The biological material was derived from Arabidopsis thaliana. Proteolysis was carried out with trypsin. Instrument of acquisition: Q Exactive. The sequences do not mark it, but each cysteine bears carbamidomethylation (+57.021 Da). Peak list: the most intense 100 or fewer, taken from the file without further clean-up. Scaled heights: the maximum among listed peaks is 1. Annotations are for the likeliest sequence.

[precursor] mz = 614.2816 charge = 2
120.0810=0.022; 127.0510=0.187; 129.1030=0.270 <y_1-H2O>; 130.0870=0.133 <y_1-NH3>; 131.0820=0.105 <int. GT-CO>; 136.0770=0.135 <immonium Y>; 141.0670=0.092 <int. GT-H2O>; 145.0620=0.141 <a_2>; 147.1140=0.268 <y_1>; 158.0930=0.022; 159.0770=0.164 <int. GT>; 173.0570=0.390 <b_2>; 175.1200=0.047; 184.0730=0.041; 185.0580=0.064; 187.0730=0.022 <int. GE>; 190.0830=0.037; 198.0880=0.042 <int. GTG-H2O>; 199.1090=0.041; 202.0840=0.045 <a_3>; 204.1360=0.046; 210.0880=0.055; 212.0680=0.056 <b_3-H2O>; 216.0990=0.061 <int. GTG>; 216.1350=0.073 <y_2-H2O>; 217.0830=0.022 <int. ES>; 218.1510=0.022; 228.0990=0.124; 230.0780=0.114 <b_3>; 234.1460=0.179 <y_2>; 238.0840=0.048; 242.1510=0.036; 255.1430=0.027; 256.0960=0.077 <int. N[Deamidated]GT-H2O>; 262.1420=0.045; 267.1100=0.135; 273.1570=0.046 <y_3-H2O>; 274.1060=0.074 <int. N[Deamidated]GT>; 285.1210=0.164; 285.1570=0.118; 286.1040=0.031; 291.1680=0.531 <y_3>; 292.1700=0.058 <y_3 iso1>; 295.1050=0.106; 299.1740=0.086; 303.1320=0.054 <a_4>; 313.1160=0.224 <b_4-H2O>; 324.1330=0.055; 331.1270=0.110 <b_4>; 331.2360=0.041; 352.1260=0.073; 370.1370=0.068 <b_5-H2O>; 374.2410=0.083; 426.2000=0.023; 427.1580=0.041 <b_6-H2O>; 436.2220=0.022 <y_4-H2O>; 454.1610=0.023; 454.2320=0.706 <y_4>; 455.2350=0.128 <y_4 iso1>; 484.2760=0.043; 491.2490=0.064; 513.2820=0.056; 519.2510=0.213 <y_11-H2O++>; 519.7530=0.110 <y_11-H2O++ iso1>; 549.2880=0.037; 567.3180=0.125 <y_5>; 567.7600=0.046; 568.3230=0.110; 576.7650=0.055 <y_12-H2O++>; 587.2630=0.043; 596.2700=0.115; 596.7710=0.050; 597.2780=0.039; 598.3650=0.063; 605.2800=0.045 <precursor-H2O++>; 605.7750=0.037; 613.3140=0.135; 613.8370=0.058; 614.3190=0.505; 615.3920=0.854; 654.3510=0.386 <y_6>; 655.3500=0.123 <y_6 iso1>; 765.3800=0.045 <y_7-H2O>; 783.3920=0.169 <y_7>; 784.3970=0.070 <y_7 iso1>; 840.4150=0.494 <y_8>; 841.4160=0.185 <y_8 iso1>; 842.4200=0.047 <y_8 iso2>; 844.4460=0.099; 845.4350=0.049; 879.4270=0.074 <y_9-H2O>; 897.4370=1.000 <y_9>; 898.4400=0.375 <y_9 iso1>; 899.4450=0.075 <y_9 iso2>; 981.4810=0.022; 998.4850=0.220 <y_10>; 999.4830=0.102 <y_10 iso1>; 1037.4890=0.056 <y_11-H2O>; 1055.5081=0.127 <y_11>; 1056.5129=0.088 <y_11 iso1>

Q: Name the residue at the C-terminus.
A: K = lysine.

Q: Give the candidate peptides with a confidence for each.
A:
* GN[Deamidated]GTGGESIYGSK - 0.95

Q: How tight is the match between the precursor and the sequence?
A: +5.8 ppm, based on a calculated m/z of 614.2780.

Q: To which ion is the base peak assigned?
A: That's y_9 at m/z 897.4370, in other words the last 9 residues (GGESIYGSK), charge 1+.